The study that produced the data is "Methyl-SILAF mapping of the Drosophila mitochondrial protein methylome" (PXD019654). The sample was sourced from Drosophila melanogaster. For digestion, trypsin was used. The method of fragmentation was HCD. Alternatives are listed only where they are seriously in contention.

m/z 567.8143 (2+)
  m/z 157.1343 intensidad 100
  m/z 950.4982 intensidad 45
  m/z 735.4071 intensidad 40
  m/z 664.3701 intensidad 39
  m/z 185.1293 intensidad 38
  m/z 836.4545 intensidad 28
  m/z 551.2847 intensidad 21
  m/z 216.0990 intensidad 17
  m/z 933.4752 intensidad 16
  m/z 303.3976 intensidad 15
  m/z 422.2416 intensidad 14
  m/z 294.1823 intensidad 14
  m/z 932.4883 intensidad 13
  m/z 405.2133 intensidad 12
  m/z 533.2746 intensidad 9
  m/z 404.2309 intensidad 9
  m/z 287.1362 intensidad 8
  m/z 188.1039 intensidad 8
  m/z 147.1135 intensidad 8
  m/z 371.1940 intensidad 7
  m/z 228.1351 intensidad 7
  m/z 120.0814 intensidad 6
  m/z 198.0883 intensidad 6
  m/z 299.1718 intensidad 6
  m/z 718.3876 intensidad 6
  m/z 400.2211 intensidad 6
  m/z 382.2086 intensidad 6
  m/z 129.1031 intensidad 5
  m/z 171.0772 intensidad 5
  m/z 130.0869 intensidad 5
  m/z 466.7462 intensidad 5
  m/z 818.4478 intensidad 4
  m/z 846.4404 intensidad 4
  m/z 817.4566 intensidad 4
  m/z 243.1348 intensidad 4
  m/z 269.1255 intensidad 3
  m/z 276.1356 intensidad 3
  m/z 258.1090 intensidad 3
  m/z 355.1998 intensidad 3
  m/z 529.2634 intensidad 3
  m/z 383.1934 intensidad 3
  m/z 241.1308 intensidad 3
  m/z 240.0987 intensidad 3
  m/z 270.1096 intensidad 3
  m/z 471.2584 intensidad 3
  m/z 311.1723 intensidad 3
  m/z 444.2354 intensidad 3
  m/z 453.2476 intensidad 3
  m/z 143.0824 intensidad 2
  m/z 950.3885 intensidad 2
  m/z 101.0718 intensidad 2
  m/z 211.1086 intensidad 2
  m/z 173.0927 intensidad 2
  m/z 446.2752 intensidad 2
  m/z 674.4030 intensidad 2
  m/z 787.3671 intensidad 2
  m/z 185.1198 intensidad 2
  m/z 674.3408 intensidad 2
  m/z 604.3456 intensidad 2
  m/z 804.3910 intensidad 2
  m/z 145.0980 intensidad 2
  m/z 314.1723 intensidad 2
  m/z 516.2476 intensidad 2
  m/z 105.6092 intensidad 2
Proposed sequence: ALNTALEQFK
Probability correct: 99%
Mods: none
Error: +5.3 ppm
Cleavages seen: 8 of 9
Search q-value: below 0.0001
Precursor neutral mass: 1133.614 Da
Order not shown by the fragments: A1-L2
Fragment matches:
  m/z 157.1343 intensidad 100 a2+
  m/z 950.4982 intensidad 45 y8+
  m/z 735.4071 intensidad 40 y6+
  m/z 664.3701 intensidad 39 y5+
  m/z 185.1293 intensidad 38 b2+
  m/z 836.4545 intensidad 28 y7+
  m/z 551.2847 intensidad 21 y4+
  m/z 216.0990 intensidad 17 NT internal
  m/z 933.4752 intensidad 16 y8-NH3+
  m/z 303.3976 intensidad 15 ?
  m/z 422.2416 intensidad 14 y3+
  m/z 294.1823 intensidad 14 y2+
  m/z 932.4883 intensidad 13 y8-H2O+
  m/z 405.2133 intensidad 12 y3-NH3+
  m/z 533.2746 intensidad 9 y4-H2O+
  m/z 404.2309 intensidad 9 y3-H2O+
  m/z 287.1362 intensidad 8 NTA internal
  m/z 188.1039 intensidad 8 NT-CO internal
  m/z 147.1135 intensidad 8 y1+
  m/z 371.1940 intensidad 7 LEQ internal
  m/z 228.1351 intensidad 7 LN internal
  m/z 120.0814 intensidad 6 Imm-F
  m/z 198.0883 intensidad 6 NT-H2O internal
  m/z 299.1718 intensidad 6 b3+
  m/z 718.3876 intensidad 6 ?
  m/z 400.2211 intensidad 6 b4+
  m/z 382.2086 intensidad 6 b4-H2O+
  m/z 129.1031 intensidad 5 y1-H2O+
  m/z 171.0772 intensidad 5 ?
  m/z 130.0869 intensidad 5 y1-NH3+
  m/z 466.7462 intensidad 5 y8-H2O++
  m/z 818.4478 intensidad 4 y7-H2O+
  m/z 846.4404 intensidad 4 ?
  m/z 817.4566 intensidad 4 ?
  m/z 243.1348 intensidad 4 LE internal
  m/z 269.1255 intensidad 3 NTA-H2O internal
  m/z 276.1356 intensidad 3 QF internal
  m/z 258.1090 intensidad 3 EQ internal
  m/z 355.1998 intensidad 3 ?
  m/z 529.2634 intensidad 3 ?
  m/z 383.1934 intensidad 3 b4-NH3+
  m/z 241.1308 intensidad 3 ?
  m/z 240.0987 intensidad 3 EQ-H2O internal
  m/z 270.1096 intensidad 3 ?
  m/z 471.2584 intensidad 3 b5+
  m/z 311.1723 intensidad 3 ?
  m/z 444.2354 intensidad 3 ?
  m/z 453.2476 intensidad 3 b5-H2O+
  m/z 143.0824 intensidad 2 ?
  m/z 950.3885 intensidad 2 ?
  m/z 101.0718 intensidad 2 Imm-Q
  m/z 211.1086 intensidad 2 ?
  m/z 173.0927 intensidad 2 TA internal
  m/z 446.2752 intensidad 2 ?
  m/z 674.4030 intensidad 2 ?
  m/z 787.3671 intensidad 2 ?
  m/z 185.1198 intensidad 2 ?
  m/z 674.3408 intensidad 2 ?
  m/z 604.3456 intensidad 2 ?
  m/z 804.3910 intensidad 2 ?
  m/z 145.0980 intensidad 2 TA-CO internal
  m/z 314.1723 intensidad 2 ALE internal
  m/z 516.2476 intensidad 2 ?
  m/z 105.6092 intensidad 2 ?